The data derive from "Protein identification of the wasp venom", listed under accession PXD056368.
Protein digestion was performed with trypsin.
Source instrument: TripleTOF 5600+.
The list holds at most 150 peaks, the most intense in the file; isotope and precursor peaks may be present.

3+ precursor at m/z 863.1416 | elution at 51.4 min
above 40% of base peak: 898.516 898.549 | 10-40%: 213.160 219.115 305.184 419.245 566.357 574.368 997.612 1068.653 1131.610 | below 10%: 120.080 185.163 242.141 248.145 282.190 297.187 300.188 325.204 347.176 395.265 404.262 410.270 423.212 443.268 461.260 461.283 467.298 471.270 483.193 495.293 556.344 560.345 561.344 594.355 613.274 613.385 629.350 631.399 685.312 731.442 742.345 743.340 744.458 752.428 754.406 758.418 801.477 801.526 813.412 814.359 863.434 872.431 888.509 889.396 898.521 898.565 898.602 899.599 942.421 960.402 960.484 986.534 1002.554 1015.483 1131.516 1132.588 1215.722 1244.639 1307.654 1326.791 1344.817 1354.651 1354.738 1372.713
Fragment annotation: y10 898.549; b2 213.160; y11 997.612; y6 574.368; y12 1068.653; y3 305.184; F immonium 120.080; b12 1372.713; y8 744.458; y5-H2O 443.268; y9 801.477; b5 560.345; y13 1215.722; y6-H2O 556.344; int(PGGLIG) 495.293; a2 185.163; b4-H2O 395.265; b3 300.188; b11 1244.639
Rank 1: IVSLFAEQNELQFAVPGGLIGVGTK (very likely)
PTMs: none; Formula: C119H191N29O35; Matched intensity: 40%; Cleavages seen: 12 of 24; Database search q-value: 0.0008; Residues whose order the peaks leave open: I1-V2, L4-F5, A6-L11, G18-L19, I20-V22, G23-K25